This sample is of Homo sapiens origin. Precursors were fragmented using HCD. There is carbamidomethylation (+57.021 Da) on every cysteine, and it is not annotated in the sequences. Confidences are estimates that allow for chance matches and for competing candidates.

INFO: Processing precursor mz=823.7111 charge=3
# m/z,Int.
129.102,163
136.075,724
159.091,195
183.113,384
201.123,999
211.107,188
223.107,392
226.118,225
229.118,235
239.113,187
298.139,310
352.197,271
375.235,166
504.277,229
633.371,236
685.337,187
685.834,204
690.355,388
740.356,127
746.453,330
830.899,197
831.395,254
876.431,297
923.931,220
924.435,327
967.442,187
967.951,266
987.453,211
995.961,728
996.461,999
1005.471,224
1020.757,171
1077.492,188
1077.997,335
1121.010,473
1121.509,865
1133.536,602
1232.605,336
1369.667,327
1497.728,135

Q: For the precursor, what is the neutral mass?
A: The m/z less the proton mass (1.00728), all multiplied by 3, is 2468.111 Da.

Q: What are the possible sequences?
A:
* EVSYGSWYQHVQEWWELSR (high)

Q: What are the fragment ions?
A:
| m/z | ion |
|---|---|
| 201.123 | a(2) |
| 996.461 | y(15)^2 iso1 |
| 1121.509 | y(17)^2 iso1 |
| 995.961 | y(15)^2 |
| 136.075 | imm. Y |
| 1133.536 | y(8) |
| 1121.010 | y(17)^2 |
| 690.355 | y(5) |
| 1232.605 | y(9) |
| 1077.997 | y(16)^2 iso1 |
| 1369.667 | y(10) |
| 924.435 | y(13)^2 iso1 |
| 298.139 | b(3)-H2O |
| 876.431 | y(6) |
| 967.951 | y(14)^2 iso1 |
| 831.395 | y(12)^2 iso1 |
| 229.118 | b(2) |
| 504.277 | y(4) |
| 1005.471 | y(7) |
| 923.931 | y(13)^2 |
| 685.834 | y(10)^2 iso1 |
| 830.899 | y(12)^2 |
| 159.091 | imm. W |
| 1077.492 | y(16)^2 |
| 211.107 | b(2)-H2O |
| 685.337 | y(10)^2 |
| 967.442 | y(14)^2 |
| 375.235 | y(3) |
| 1497.728 | y(11) |
| 740.356 | y(11)-H2O^2 |

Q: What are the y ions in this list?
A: y3, y4, y5, y6, y7, y8, y9, y10, y11, y12, y13, y14, y15, y16 and y17.

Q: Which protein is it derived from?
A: Sulfotransferase 1A1 (SULT1A1, P50225), residues 166 to 184 (not unique: other genes encoding it, 3).